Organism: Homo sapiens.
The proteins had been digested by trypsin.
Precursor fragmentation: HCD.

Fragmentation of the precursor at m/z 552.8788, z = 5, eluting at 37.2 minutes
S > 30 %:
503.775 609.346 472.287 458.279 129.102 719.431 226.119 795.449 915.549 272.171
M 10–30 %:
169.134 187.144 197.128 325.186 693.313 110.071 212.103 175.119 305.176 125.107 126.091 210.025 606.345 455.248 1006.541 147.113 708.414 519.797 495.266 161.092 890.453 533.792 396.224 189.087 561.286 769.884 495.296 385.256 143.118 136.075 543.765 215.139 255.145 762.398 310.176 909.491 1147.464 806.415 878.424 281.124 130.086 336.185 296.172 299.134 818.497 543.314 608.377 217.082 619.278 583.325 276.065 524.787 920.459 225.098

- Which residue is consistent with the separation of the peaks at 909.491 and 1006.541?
  For a gap of 97.050, the match is proline (P), with residue mass 97.053.

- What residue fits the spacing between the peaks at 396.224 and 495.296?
  Delta = 99.072; match: valine (V) (residue mass 99.068).

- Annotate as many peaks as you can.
  503.775 (y9 2+) | 609.346 (y5) | 472.287 (y4) | 226.119 (int PQ) | 795.449 (y7) | 272.171 (y2) | 325.186 (int PQV) | 110.071 (immonium H) | 212.103 (int PN) | 175.119 (y1) | 305.176 (y5 2+) | 455.248 (y8 2+) | 1006.541 (y9) | 708.414 (y6) | 495.266 (y9-NH3 2+) | 533.792 (b9 2+) | 396.224 (b3) | 189.087 (int DT-CO) | 561.286 (y10 2+) | 769.884 (b13 2+) | 495.296 (b4) | 385.256 (y3) | 143.118 (a1) | 255.145 (y2-NH3) | 909.491 (y8) | 281.124 (int PNS-H2O) | 336.185 (y9 3+) | 296.172 (y5-H2O 2+) | 299.134 (int PNS) | 608.377 (b5) | 217.082 (int DT) | 583.325 (b10 2+) | 524.787 (b9-H2O 2+) | 225.098 (int HS)

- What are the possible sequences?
  (ac)-KPQVLPHSHVEEDTDPNSVHSIPR (99%)

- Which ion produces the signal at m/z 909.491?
  m/z 909.491 = y8; the last 8 residues (NSVHSIPR), charge 1+.